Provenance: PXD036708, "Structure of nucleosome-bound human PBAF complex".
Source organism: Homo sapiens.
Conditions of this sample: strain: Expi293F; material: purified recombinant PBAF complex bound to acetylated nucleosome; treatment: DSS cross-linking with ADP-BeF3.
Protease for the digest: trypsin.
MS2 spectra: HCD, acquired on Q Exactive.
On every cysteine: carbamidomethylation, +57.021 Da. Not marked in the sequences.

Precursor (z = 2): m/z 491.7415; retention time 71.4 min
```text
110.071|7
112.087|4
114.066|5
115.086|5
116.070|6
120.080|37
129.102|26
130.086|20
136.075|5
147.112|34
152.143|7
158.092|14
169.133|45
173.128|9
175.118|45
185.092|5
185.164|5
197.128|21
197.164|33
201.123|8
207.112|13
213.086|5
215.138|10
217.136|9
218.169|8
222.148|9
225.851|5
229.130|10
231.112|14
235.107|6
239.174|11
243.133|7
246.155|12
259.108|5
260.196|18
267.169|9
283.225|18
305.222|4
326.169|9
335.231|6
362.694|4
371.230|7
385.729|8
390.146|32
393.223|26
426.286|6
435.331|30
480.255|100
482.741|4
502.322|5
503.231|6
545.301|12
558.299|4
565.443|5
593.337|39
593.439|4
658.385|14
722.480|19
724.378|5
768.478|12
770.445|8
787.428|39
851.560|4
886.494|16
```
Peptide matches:
- [Glu->pyro-Glu]-EFMLSFAR [more likely than not]
Measured neutral mass: 981.468 Da
Peak assignments: 112.087 -> immonium R-NH3; 120.080 -> immonium F; 158.092 -> y1-NH3; 175.118 -> y1; 229.130 -> y2-NH3; 231.112 -> a2; 246.155 -> y2; 259.108 -> b2; 362.694 -> y6²⁺; 390.146 -> b3; 393.223 -> y3; 480.255 -> y4; 482.741 -> precursor-H2O²⁺; 503.231 -> b4; 593.337 -> y5; 724.378 -> y6